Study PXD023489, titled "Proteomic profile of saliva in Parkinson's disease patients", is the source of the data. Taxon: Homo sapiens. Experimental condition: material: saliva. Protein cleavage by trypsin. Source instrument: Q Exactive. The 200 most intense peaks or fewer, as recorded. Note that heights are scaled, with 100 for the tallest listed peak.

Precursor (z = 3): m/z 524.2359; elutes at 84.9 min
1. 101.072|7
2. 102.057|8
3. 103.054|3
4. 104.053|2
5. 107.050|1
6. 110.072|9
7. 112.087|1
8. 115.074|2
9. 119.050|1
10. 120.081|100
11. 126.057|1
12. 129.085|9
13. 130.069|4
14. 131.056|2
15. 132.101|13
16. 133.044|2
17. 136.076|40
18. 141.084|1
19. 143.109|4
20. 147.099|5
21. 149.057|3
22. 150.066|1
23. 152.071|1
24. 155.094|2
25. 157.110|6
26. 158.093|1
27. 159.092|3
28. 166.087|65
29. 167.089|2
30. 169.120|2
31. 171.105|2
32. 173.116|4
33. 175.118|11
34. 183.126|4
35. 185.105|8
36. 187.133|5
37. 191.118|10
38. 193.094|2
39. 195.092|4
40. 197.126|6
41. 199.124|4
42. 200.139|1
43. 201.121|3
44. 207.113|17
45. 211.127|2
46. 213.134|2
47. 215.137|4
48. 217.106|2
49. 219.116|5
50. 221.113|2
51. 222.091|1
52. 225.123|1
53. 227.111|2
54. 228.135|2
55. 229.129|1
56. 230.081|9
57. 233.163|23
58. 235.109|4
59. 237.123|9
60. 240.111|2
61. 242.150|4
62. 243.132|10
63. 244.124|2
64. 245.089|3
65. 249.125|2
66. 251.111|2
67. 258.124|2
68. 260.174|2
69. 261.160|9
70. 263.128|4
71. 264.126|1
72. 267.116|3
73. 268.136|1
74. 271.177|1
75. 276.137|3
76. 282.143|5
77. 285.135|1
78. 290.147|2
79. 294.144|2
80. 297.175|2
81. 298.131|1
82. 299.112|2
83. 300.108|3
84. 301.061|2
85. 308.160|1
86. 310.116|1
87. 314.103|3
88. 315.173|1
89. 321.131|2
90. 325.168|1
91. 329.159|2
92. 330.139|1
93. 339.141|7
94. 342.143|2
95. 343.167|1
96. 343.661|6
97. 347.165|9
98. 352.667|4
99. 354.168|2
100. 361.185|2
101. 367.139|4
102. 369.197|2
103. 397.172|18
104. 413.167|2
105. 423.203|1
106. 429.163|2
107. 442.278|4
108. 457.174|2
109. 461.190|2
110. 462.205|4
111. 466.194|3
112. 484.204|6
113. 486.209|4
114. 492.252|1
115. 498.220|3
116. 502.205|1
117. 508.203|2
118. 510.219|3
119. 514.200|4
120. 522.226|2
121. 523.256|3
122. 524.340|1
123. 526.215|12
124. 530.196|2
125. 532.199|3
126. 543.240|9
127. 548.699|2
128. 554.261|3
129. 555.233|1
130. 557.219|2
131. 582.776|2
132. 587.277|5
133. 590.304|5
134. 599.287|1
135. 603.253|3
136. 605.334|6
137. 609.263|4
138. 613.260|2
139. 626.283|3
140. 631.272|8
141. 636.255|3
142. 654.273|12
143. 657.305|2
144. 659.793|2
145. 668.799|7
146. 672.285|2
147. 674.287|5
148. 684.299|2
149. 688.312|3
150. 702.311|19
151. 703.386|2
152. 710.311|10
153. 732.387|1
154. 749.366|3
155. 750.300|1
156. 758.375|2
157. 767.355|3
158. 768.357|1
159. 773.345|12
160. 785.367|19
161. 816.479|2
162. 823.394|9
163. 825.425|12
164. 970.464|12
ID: AYGDGHFITFDGDR, 0.98
Modifications: none | Formula: C70H95N19O23 | Bond coverage: 10 of 13 | Organism: Homo sapiens | Neutral mass: 1569.686 Da | Peptide ends: one end was not made by the enzyme
Annotated peaks: 110.07 [imm H] | 112.09 [imm R-NH3] | 120.08 [imm F] | 136.08 [imm Y] | 157.11 [y1-H2O] | 158.09 [y1-NH3] | 175.12 [y1] | 207.11 [a2] | 235.11 [b2] | 290.15 [y2] | 310.12 [int DGH] | 329.16 [y3-H2O] | 330.14 [y3-NH3] | 347.17 [y3] | 367.14 [int GDGH] | 554.26 [y9++] | 582.78 [y10++] | 609.26 [y5] | 659.79 [y12-H2O++] | 668.80 [y12++] | 710.31 [y6] | 823.39 [y7] | 970.46 [y8]